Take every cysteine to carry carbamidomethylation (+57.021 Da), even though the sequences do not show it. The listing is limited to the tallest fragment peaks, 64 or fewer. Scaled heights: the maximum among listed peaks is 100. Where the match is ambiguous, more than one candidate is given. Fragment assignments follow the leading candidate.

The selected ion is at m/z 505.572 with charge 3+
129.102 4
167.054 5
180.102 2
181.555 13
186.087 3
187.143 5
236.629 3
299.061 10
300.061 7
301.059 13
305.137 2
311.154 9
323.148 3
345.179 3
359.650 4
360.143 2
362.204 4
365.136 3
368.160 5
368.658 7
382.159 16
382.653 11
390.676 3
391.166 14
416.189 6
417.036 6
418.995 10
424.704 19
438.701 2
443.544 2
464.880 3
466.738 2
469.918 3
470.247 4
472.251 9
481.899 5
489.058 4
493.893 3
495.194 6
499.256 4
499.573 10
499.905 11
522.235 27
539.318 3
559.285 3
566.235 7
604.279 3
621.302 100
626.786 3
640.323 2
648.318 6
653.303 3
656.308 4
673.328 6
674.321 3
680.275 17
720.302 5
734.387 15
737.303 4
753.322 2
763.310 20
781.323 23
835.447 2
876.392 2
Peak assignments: 362.204 (y3), 522.235 (y4), 621.302 (y5), 311.154 (y5 2+), 734.387 (y6), 186.087 (b2), 323.148 (b3), 495.194 (b5), 566.235 (b6), 680.275 (b7), 781.323 (b8), 391.166 (b8 2+), 129.102 (y1-H2O), 345.179 (y3-NH3), 604.279 (y5-NH3), 656.308 (y12-H2O 2+), 305.137 (b3-H2O), 763.310 (b8-H2O), 382.159 (b8-H2O 2+), 382.653 (b8-NH3 2+), 876.392 (b9-H2O), 438.701 (b9-H2O 2+), 499.573 (p-H2O 3+), 499.905 (p-H2O 3+ isotope)
What it could be:
#1 NAHGDANTIVCNTK, probability 99%
PTMs: only the fixed ones | Molecular formula: C60H99N21O23S | Monoisotopic mass: 1513.6943 Da | Share of listed intensity explained: 61% | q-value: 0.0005 | Protein: Galectin-1 (Lgals1, P16045) | Termini: one end was not made by the enzyme

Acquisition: organism=Mus musculus. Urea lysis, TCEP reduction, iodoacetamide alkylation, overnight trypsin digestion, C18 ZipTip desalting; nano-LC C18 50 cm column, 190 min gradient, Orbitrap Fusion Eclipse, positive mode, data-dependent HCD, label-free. Sample details: strain: immortalized bone-marrow-derived macrophages (iBMDM); material: cells; genotype: wild type; treatment: Pam3CSK4 priming then transfected Kdo2-lipid A (double stimulation); time: 6 h priming then 24 h transfection. Protein cleavage by trypsin. Fragmentation type: HCD.